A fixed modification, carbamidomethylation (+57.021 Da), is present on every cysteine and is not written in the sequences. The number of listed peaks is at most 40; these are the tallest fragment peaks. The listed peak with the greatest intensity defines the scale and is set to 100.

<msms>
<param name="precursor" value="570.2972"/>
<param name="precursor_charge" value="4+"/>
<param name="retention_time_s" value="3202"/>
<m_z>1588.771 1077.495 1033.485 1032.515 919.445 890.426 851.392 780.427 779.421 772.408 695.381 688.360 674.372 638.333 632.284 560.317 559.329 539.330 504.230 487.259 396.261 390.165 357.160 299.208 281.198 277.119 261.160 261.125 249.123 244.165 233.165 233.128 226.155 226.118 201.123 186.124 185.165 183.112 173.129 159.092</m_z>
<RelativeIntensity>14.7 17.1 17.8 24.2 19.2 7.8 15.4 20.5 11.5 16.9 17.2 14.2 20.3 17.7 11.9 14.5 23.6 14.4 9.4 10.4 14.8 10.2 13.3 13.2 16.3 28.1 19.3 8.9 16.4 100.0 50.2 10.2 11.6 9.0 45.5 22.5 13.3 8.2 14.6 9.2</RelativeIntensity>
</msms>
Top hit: GKLPYESDIDKLM[Oxidation]SGAAEIPK
Conf.: confident, 99%
Mods: oxidation on M13
Calculated monoisotopic mass: 2277.1562 Da
Precursor mass error: +1.5 ppm
Share of listed intensity explained: 33%
Bonds covered: 8 of 20
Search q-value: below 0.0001
Source protein: Nitronate monooxygenase domain-containing protein (SMACR_01661, A0A8S9A171)
Protein positions: 289-309
Order taken from the database: G1-K2, S7-D8, D10-I19, P20-K21
Annotation: y(2) (244.17), b(5) (559.33), b(2) (186.12), y(12)++ (638.33), b(3)-H2O (281.20), b(4) (396.26), b(6) (688.36), b(3) (299.21), y(2)-H2O (226.16), internal PYE (390.17), b(8) (890.43)

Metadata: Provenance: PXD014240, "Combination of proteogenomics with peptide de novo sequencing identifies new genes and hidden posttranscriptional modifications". Material from Sordaria macrospora was analysed. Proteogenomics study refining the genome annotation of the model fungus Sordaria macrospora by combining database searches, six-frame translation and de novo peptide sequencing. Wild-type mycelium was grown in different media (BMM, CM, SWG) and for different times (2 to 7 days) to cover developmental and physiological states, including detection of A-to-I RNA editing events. Experimental condition: strain: R19027 (wild type); genotype: wild type; genome: PRJNA391581; material: mycelium; time: 7 days; medium: BMM liquid medium; method: trypsin digestion, pH 8. The protease used was trypsin.